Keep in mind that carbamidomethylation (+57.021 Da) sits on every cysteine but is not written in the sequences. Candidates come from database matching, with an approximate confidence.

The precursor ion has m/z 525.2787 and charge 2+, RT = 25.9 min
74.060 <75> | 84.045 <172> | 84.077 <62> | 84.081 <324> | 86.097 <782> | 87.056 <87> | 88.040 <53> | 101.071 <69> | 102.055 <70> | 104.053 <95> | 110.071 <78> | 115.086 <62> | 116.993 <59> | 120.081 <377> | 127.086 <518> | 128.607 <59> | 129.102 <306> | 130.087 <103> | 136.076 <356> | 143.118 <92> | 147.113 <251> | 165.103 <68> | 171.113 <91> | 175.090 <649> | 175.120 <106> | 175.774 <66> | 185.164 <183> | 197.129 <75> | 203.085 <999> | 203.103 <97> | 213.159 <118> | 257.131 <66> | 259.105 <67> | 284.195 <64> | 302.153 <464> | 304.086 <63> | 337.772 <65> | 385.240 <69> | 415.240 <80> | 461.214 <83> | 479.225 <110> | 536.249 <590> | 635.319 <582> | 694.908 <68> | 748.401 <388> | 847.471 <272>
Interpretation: AMVLVGGGSMK
Confidence: very strong
PTMs: none; Monoisotopic mass: 1048.5409 Da; Share of listed intensity explained: 68%; Backbone bonds with an ion: 6 of 10; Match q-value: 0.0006; Source protein: Alcohol dehydrogenase, iron-dependent (HMP0721_2053, E6MJ68); Position in protein: 38-48; Protein's organism: Pseudoramibacter alactolyticus; Measured neutral mass: 1048.543 Da
Identified fragments:
mz,ion
84.081,imm(K-NH3)
86.097,imm(L/I)
104.053,imm(M)
129.102,y_1-H2O
130.087,y_1-NH3
147.113,y_1
175.090,a_2
185.164,internal VL-CO
203.085,b_2
213.159,internal VL
259.105,internal GGGS
302.153,b_3
415.240,b_4
461.214,y_5-H2O
479.225,y_5
536.249,y_6
635.319,y_7
748.401,y_8
847.471,y_9

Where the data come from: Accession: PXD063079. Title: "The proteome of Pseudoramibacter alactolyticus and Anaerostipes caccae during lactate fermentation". The study's record names Anaerostipes caccae and Pseudoramibacter alactolyticus. Sample details: material: cells; time: mid-exponential phase. The digestion used trypsin. Spectra from Q Exactive, fragmentation method HCD.